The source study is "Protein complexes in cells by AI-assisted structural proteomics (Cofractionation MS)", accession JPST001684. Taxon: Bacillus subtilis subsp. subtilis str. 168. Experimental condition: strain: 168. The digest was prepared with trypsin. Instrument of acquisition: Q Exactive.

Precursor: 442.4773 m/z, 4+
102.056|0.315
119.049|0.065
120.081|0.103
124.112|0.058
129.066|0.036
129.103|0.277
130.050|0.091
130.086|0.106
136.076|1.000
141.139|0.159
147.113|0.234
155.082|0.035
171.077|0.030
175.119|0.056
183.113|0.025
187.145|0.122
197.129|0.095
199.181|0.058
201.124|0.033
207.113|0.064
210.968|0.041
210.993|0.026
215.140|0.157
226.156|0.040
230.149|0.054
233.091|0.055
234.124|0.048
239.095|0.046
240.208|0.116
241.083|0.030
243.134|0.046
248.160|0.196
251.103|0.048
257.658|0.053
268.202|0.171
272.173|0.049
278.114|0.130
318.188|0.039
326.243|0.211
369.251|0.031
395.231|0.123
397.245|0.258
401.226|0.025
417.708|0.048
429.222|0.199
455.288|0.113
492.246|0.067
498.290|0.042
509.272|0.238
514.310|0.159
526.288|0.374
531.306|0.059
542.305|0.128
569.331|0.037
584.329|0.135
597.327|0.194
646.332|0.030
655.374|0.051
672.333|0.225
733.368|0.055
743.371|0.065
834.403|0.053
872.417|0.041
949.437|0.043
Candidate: GRSQIIYDTSDMKPR (confidence 99%)
Mods: none | Monoisotopic mass: 1765.8781 Da | Intensity explained: 26% | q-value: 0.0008 | Protein: Nucleotide-binding protein YvcJ (yvcJ, O06973) | Taxon: Bacillus subtilis | Measured neutral mass: 1765.880 Da | Residues the ladder does not order: G1-Q4, I6-Y7, M12-K13
Ions assigned:
175.119 → y1
272.173 → y2
531.306 → y4
646.332 → y5
733.368 → y6
834.403 → y7
417.708 → y7(2+)
949.437 → y8
429.222 → b4
542.305 → b5
401.226 → a4
514.310 → a5
136.076 → immonium Y